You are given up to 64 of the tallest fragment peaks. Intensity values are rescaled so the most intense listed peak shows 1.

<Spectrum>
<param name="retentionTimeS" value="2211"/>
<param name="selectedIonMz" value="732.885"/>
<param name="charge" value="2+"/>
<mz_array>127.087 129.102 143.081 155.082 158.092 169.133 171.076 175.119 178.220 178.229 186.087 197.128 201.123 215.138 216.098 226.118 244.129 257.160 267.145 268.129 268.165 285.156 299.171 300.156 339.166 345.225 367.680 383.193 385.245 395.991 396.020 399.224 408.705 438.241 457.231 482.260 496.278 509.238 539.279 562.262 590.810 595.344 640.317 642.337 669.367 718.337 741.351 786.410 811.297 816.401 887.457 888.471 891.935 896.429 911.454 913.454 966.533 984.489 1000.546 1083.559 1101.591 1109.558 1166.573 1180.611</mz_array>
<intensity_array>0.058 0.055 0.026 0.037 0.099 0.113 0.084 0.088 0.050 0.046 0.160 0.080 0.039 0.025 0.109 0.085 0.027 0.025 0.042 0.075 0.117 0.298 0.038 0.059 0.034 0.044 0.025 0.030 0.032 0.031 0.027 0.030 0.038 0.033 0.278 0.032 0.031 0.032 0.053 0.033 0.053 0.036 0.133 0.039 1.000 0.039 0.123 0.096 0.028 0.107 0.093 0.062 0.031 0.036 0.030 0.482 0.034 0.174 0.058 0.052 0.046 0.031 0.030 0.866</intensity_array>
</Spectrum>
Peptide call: NAVPVAPPVC(+57.02)DVAR
Est. probability: 0.99
Elemental formula: C63H105N19O19S | Backbone bonds with an ion: 8 of 13 | Organism: Homo sapiens | Measured neutral mass: 1463.755 Da | Stretches of unproven order: N1-A2, P8-D11, V12-A13
Peak annotations:
a(2): 158.092
int VP-CO: 169.133
y(1): 175.119
b(2): 186.087
int VP: 197.128
a(3): 257.160
b(3)-H2O: 267.145
b(3)-NH3: 268.129
int AVP: 268.165
b(3): 285.156
y(3): 345.225
y(7)²⁺: 408.705
y(8)²⁺: 457.231
y(11)²⁺: 590.810
y(7): 816.401
y(8)-NH3: 896.429
y(8): 913.454
y(9): 984.489
y(10): 1083.559
y(11): 1180.611

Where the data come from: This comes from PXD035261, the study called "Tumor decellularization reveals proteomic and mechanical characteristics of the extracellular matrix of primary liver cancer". Organism of origin: Homo sapiens. The proteins were cleaved with trypsin. The instrument in this experiment was Orbitrap Fusion Lumos; ions were fragmented by HCD.